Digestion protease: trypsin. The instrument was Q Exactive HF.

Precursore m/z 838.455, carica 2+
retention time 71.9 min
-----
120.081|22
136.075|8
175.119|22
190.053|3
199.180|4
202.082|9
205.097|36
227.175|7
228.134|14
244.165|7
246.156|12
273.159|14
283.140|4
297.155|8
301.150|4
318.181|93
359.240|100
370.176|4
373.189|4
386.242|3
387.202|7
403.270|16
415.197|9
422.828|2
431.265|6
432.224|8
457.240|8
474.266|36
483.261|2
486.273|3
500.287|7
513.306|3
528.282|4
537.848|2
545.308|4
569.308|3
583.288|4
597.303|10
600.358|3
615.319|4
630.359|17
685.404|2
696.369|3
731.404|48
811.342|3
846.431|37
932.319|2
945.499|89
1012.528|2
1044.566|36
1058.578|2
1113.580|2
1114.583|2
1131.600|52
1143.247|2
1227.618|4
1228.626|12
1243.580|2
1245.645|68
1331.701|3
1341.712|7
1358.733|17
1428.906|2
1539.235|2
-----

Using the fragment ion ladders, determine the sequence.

The precursor, m/z 838.455 with charge state 2+, has neutral mass 1674.895 Da.

Beginning at water plus a proton (19.018), read the y ions from the C-terminus:
y1 175.119: +156.101 = R
y2 246.156: +71.037 = A
y3 359.240: +113.084 = L/I
y4 474.266: +115.026 = perhaps D
y 630.359: +156.093 = a gap that could be R, or G + V
y 846.431: +216.072 = a gap that could be D + T, or E + S
y 1044.566: +198.135 = perhaps V + V
y 1131.600: +87.034 = S
y 1245.645: +114.045 = N
y 1358.733: +113.088 = L/I
Subtracting the last y ion from MH+: 317.17 = a stretch of undetermined residues

Starting from a proton (1.007), the b series reads from the N-terminus:
b2 205.097: +204.090 = a gap that could be F + G
b3 318.181: +113.084 = L/I
b4 431.265: +113.084 = L/I
b5 545.308: +114.043 = N
b 731.404: +186.096 = a gap that could be W, or S + V
b 945.499: +214.095 = a gap that could be D + V

Across the two ladders, b 731.404 to the complement of y 1044.566: 99.06 = V
Across the two ladders, b 731.404 to the complement of y 846.431: 99.08 = V
Across the two ladders, b 945.499 to the complement of y 846.431: 115.02 = D
Across the two ladders, b 945.499 to the complement of y 630.359: 101.05 = T

Reading, N- to C-terminus: <204.090>LLNSVVDT<156.093><115.026>LAR (unresolved stretches are given as masses). Each L may be isoleucine.

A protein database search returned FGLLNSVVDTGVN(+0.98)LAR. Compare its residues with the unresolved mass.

204.090 = FG (calculated 204.090)
156.093 = GV (calculated 156.090)
115.026 = N(+0.98) (calculated 115.027)
Total: 1674.894 Da calculated, 1674.895 Da from the precursor.

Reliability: 99%
Labelled peaks: y3 359.240, b3 318.181, b9 945.499, y12 1245.645, y11 1131.600, b7 731.404, y8 846.431, y4 474.266, b2 205.097, y10 1044.566, y1 175.119, F immonium 120.081, y6 630.359, y13 1358.733, a4 403.270, internal LN 228.134, y2 246.156, y12-NH3 1228.626, internal NS 202.082, y4-NH3 457.240, y13-NH3 1341.712, internal LL 227.175, b4 431.265, internal LL-CO 199.180, b6-NH3 615.319, b5 545.308, b5-NH3 528.282, internal NSV 301.150, internal NSV-H2O 283.140, y11-NH3 1114.583, y11-H2O 1113.580